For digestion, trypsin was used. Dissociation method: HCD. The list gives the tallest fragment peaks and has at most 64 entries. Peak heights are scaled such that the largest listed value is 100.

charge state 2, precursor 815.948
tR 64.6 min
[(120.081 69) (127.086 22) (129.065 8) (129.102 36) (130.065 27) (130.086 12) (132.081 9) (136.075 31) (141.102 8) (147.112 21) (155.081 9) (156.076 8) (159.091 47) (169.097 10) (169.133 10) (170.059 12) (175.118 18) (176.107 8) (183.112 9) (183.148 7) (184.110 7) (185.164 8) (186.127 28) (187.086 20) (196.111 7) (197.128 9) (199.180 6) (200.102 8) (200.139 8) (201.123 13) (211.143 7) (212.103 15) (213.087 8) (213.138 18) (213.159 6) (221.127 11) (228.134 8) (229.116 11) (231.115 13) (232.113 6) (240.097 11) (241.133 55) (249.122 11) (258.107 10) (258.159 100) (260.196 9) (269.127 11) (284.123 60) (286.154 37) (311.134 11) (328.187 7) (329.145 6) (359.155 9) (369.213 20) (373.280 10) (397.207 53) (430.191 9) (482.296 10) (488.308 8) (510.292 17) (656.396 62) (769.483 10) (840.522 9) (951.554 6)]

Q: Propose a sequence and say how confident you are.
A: WVFTEQALPADLIK 0.98

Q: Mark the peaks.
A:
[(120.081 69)[imm. F] (127.086 22)[?] (129.065 8)[?] (129.102 36)[y1-H2O] (130.065 27)[?] (130.086 12)[y1-NH3] (132.081 9)[?] (136.075 31)[?] (141.102 8)[?] (147.112 21)[y1] (155.081 9)[?] (156.076 8)[?] (159.091 47)[imm. W] (169.097 10)[?] (169.133 10)[?] (170.059 12)[?] (175.118 18)[?] (176.107 8)[?] (183.112 9)[?] (183.148 7)[?] (184.110 7)[?] (185.164 8)[?] (186.127 28)[?] (187.086 20)[?] (196.111 7)[?] (197.128 9)[?] (199.180 6)[?] (200.102 8)[?] (200.139 8)[?] (201.123 13)[?] (211.143 7)[?] (212.103 15)[?] (213.087 8)[?] (213.138 18)[?] (213.159 6)[?] (221.127 11)[?] (228.134 8)[?] (229.116 11)[?] (231.115 13)[?] (232.113 6)[?] (240.097 11)[?] (241.133 55)[?] (249.122 11)[?] (258.107 10)[?] (258.159 100)[a2] (260.196 9)[y2] (269.127 11)[?] (284.123 60)[internal PAD] (286.154 37)[b2] (311.134 11)[internal EQA-H2O] (328.187 7)[?] (329.145 6)[internal EQA] (359.155 9)[internal TEQ] (369.213 20)[?] (373.280 10)[y3] (397.207 53)[internal LPAD] (430.191 9)[internal TEQA] (482.296 10)[?] (488.308 8)[y4] (510.292 17)[internal PADLI] (656.396 62)[y6] (769.483 10)[y7] (840.522 9)[y8] (951.554 6)[y9-NH3]]

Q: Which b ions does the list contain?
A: b2.

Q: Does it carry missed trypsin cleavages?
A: Zero missed sites.